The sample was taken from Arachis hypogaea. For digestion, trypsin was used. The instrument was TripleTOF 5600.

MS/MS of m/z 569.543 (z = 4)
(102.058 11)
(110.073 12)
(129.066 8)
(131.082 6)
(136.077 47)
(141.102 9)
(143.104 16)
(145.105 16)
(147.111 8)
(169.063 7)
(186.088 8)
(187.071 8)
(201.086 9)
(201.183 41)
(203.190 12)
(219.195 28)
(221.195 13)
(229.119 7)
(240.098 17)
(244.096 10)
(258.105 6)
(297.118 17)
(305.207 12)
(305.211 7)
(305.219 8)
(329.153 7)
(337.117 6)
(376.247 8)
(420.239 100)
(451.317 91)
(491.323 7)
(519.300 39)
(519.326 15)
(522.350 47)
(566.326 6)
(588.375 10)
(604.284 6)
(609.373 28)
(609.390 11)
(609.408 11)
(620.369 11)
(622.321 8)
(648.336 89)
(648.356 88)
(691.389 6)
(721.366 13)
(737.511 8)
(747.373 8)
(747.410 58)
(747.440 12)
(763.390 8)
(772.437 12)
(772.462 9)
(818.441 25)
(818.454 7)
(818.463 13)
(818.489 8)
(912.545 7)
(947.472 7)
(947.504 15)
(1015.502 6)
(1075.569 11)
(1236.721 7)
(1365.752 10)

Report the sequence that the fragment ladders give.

The uncharged mass of the precursor at m/z 569.543 (4+) is 2274.143 Da.

Reading the y ions from the C-terminus, with water plus a proton (19.018) as the start:
y1 451.317: +432.299 = K(+304.21)
y2 522.350: +71.033 = A
y3 609.390: +87.040 = S
y4 772.462: +163.072 = Y
From the final y ion to the full peptide (MH+): 1502.69 = an unread stretch

Stepping through the b ions from the N-terminus, beginning from a proton (1.007):
b1 420.239: +419.232 = D with the terminal +304.21
b2 519.300: +99.061 = V
b3 648.356: +129.056 = E
b4 747.410: +99.054 = V
b5 818.454: +71.044 = A
b6 947.504: +129.050 = E
b7 1075.569: +128.065 = Q

Given the precursor mass, the b ion at 1075.569 and the y ion at 772.462 break bonds that are 428.13 apart: an unread stretch

These steps get as far as [+304.2054]-DVEVAEQ(428.13 Da)YSAK[+304.2054], leaving the gaps open.

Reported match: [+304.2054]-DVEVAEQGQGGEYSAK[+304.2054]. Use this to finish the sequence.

428.13 = GQGGE (calculated 428.166)
Calculated mass 2274.159 Da; observed 2274.143 Da.

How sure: 0.99
Assigned peaks:
420.239,b1+
451.317,y1+
648.356,b3+
747.410,b4+
136.077,imm Y
522.350,y2+
519.300,b2+
947.504,b6+
609.390,y3+
1075.569,b7+
201.086,internal-AE
772.462,y4+
187.071,internal-GE
186.088,internal-QG
818.454,b5+
229.119,internal-VE
305.211,cleaved tag